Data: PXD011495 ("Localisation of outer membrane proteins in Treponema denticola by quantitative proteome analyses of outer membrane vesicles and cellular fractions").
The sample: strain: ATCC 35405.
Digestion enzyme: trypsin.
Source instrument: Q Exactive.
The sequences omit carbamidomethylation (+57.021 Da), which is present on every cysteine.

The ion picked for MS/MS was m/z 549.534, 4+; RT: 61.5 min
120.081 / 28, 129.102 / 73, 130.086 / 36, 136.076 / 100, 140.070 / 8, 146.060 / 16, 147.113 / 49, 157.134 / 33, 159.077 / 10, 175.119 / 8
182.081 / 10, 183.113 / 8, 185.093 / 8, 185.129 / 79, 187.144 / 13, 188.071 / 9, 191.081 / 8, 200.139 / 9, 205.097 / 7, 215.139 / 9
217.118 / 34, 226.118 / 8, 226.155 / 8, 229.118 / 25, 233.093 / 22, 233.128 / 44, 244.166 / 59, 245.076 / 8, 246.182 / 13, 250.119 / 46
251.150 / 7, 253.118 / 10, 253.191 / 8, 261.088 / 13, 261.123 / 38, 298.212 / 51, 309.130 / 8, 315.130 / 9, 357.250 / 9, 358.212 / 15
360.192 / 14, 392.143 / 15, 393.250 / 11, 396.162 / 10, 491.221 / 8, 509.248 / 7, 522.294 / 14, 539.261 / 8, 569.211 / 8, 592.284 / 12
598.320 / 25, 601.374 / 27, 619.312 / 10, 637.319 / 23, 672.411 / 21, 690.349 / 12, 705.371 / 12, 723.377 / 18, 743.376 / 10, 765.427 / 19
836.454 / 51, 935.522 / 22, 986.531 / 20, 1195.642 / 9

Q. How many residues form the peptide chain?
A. The peptide has 19 residues.

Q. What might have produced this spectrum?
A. NYSNGHITIPYVAKDEFVK [firm, 99%]

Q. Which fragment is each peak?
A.
ion	m/z
immonium F	120.08
y1-H2O	129.10
y1-NH3	130.09
immonium Y	136.08
y1	147.11
y2	246.18
a2	250.12
b2-NH3	261.09
internal NGH	309.13
internal PYV	360.19
y3	393.25
internal SNGH	396.16
y4	522.29
y10^2+	598.32
y5-H2O	619.31
y5	637.32
y7	836.45
y8	935.52
y10	1195.64

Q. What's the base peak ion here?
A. m/z 136.076: immonium Y, the immonium ion of tyrosine.

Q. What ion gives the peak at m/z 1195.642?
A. That peak, m/z 1195.642, is y10: the last 10 residues (PYVAKDEFVK), charge 1+.